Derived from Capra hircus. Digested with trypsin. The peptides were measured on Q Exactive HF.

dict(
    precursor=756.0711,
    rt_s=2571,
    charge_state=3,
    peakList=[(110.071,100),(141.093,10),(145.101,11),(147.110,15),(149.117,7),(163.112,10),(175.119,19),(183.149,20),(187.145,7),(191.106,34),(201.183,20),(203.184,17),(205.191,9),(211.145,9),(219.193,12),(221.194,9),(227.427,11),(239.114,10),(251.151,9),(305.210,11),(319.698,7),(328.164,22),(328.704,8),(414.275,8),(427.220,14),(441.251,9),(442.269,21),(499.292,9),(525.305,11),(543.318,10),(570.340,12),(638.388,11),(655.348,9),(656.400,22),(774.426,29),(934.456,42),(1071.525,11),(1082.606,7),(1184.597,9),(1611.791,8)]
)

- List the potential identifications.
  [iTRAQ8plex]-HTLPITDLHC[Carbamidomethyl]GFGGPLAR - 0.99

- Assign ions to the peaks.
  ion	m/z
y1	175.119
y6	570.340
y8	774.426
y9	934.456
y10	1071.525
y11	1184.597
b1	442.269
b2	543.318
b3	656.400
b3^2	328.704
b7	1082.606
b2-18	525.305
b3-18	638.388
b3-18^2	319.698
a1	414.275
internal LP-28	183.149
internal LP	211.145
internal LH	251.151
internal PITD	427.220
imm. H	110.071
intact tag	305.210

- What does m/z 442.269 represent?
  That peak, m/z 442.269, is b1: the first residue (H), charge 1+.

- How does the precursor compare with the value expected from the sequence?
  By calculation the m/z is 756.0738, which means an error of -3.5 ppm.

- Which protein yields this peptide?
  WD repeat-containing protein 18 (WDR18, A0A452DX62), residues 183 to 200 (other genes whose proteins hold it: 1).

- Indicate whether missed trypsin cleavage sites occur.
  No missed sites.